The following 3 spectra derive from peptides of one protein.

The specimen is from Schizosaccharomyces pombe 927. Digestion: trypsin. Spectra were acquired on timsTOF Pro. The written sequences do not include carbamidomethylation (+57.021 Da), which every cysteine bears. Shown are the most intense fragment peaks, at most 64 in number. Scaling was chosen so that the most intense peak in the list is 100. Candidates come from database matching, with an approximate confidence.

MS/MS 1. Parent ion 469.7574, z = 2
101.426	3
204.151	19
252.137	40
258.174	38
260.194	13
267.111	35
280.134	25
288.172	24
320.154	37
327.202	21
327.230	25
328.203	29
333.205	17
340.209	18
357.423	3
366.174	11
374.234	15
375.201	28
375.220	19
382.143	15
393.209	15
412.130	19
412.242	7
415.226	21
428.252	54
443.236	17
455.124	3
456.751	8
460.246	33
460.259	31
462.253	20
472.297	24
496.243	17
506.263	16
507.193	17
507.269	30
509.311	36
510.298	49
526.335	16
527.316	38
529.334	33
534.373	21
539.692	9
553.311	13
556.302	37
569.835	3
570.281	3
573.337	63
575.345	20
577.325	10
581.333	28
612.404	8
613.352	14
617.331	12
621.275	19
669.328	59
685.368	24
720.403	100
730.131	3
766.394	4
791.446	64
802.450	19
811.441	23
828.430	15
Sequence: FAFLDAVR
Assignment confidence: 0.95
Peak identities: 720.403 y6, 791.446 y7, 573.337 y5, 556.302 y5-NH3, 460.246 y4, 328.203 y3-NH3, 366.174 b3

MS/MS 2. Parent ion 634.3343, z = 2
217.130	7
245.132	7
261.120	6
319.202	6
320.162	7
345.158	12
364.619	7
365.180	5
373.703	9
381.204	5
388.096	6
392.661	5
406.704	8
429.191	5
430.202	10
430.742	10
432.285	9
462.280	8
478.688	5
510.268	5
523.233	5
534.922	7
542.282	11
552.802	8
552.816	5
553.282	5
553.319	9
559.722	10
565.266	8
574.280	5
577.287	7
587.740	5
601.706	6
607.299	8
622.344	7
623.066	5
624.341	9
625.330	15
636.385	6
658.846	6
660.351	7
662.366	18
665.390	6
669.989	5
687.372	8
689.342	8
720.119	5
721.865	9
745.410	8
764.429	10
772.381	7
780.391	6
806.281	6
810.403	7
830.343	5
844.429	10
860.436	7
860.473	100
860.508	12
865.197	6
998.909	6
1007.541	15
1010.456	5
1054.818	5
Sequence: YPFPTTELTAK
Assignment confidence: 0.99
Peak identities: 860.473 y8, 662.366 y6, 1007.541 y9, 625.330 prec-H2O++, 542.282 internal PTTEL, 430.742 y8++, 432.285 y4, 373.703 y7-NH3++, 745.410 y7-H2O, 689.342 b6-H2O, 552.802 y10++, 261.120 b2, 319.202 y3

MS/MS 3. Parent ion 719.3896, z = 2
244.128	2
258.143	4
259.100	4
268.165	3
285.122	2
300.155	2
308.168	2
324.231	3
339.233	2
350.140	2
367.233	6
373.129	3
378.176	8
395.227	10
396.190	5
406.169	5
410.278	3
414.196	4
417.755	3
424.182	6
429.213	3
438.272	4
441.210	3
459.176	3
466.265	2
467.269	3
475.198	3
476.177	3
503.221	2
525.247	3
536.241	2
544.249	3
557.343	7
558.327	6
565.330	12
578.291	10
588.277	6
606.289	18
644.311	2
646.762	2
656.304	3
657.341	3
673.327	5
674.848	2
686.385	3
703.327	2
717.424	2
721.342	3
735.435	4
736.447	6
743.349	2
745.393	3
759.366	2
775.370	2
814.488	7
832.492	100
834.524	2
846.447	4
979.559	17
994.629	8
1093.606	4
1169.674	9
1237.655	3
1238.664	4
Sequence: SLGSNFPGIVAFTK
Assignment confidence: 0.99
Peak identities: 832.492 y8, 606.289 b6, 979.559 y9, 565.330 y5, 578.291 a6, 395.227 y3, 814.488 y8-H2O, 367.233 internal PGIV, 588.277 b6-H2O, 406.169 internal GSNF, 735.435 y7, 258.143 b3, 1093.606 y10, 438.272 internal PGIVA, 1238.664 y12 isotope, 441.210 b5-H2O, 1237.655 y12, 268.165 internal PGI, 743.349 b8-NH3, 717.424 y7-H2O, 466.265 y4, 703.327 b7

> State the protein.
Putative protein disulfide-isomerase C1F5.02 (SPAC1F5.02, Q10057).

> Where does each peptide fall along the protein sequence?
SLGSNFPGIVAFTK (188-201), FAFLDAVR (282-289), YPFPTTELTAK (317-327).

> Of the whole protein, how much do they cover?
Residue count: 33 covered of 492 total (7%).